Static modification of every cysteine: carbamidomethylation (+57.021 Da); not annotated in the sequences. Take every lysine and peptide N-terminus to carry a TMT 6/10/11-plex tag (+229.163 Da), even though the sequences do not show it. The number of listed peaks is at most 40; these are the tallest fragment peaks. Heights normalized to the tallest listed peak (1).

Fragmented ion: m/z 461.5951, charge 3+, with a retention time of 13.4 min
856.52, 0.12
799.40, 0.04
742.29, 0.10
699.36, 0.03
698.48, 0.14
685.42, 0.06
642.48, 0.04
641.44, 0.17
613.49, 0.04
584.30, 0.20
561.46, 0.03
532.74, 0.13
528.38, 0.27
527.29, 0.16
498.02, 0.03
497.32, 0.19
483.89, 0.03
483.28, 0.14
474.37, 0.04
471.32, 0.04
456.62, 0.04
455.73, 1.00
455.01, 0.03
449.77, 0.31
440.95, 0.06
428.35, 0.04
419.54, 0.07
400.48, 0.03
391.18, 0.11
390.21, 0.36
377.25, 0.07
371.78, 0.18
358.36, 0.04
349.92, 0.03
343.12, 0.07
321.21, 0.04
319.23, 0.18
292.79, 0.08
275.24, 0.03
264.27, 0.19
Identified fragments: 455.73 [precursor-H2O^3] | 390.21 [y4] | 528.38 [b3] | 584.30 [y6] | 264.27 [y5^2] | 497.32 [b8^2] | 371.78 [y8^2] | 319.23 [y3] | 641.44 [b4] | 527.29 [y5] | 698.48 [b5] | 532.74 [b9^2] | 856.52 [b7] | 391.18 [y4 M+1] | 742.29 [y8] | 292.79 [y6^2] | 343.12 [y7^2] | 685.42 [y7] | 358.36 [b1] | 428.35 [y9^2] | 471.32 [b2] | 642.48 [b4 M+1] | 799.40 [b6] | 400.48 [b6^2] | 699.36 [b5 M+1] | 561.46 [b10^2]
Leading candidate: QLGLGTGHAGSR, very strong
Calculated mass: 1381.7629 Da
Intensity explained: 80%
Protein match: E3 ubiquitin-protein ligase TRIM58 (Trim58, Q5NCC9)
Residues: 82-93
Measured neutral mass: 1381.763 Da
Residues the ladder does not order: S11-R12

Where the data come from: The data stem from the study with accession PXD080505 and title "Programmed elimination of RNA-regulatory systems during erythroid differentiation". The study covers Homo sapiens and Mus musculus. Experimental condition: material: sorted blood reticulocytes; method: TMT multiplexed, SPS-MS3 with FAIMS; fraction: BPRP fraction 07. Digest: trypsin. Fragmentation technique: CID. MS2 resolution: low (0.5 m/z tolerance).